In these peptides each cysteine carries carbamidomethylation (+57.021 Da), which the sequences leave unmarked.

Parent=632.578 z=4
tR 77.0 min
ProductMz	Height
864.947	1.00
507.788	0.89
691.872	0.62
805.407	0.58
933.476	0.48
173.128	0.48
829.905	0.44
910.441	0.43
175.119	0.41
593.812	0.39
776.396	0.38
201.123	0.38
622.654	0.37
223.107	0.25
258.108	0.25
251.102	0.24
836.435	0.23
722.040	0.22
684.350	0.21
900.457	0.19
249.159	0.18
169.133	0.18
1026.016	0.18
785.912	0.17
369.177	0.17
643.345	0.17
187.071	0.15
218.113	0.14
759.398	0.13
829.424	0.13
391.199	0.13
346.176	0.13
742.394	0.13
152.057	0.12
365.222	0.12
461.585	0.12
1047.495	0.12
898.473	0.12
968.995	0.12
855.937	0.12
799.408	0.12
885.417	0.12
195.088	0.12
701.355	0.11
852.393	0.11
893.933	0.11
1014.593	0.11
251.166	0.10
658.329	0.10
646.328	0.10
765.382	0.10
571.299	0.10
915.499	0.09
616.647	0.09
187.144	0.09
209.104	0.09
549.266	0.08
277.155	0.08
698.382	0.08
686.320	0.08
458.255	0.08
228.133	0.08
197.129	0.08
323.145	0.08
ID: ISYINAHGTSTPVGDVGEVEAVRR
Certainty: almost certain, 99%
Modifications: none | Cleavages seen: 18 of 23 | Protein's organism: Ruegeria pomeroyi | Neutral mass: 2526.283 Da | Residues the ladder does not order: G14-D15, G17-E18, V19-E20, A21-R23
Marked peaks: {"169.133": "internal-PV-28", "173.128": "a_2", "175.119": "y_1", "187.071": "internal-GE", "195.088": "internal-HG", "197.129": "internal-PV", "201.123": "b_2", "209.104": "internal-AH", "223.107": "internal-SY-28", "228.133": "internal-IN", "249.159": "internal-YI-28", "251.102": "internal-SY", "251.166": "y_4^2+", "277.155": "internal-YI", "323.145": "internal-NAH", "346.176": "b_3-18", "365.222": "y_6^2+", "369.177": "internal-PVGD", "391.199": "b_7-18^2+", "458.255": "y_8^2+", "461.585": "y_13^3+", "507.788": "y_9^2+", "593.812": "y_11^2+", "622.654": "y_18^3+", "643.345": "y_12^2+", "646.328": "y_19^3+", "684.350": "y_20^3+", "691.872": "y_13^2+", "722.040": "y_21^3+", "742.394": "y_14^2+", "776.396": "y_22^3+", "785.912": "y_15^2+", "799.408": "b_7", "805.407": "y_23^3+", "836.435": "y_16^2+", "855.937": "y_17-18^2+", "864.947": "y_17^2+", "898.473": "y_8-17", "915.499": "y_8", "933.476": "y_18^2+", "968.995": "y_19^2+", "1026.016": "y_20^2+"}

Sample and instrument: Organisms in this study: Alteromonas macleodii and Ruegeria pomeroyi DSS-3. Sample conditions: strain: DSS-3; material: cells; medium: glucose + acetate. Protein cleavage by trypsin. Acquired on Orbitrap Fusion.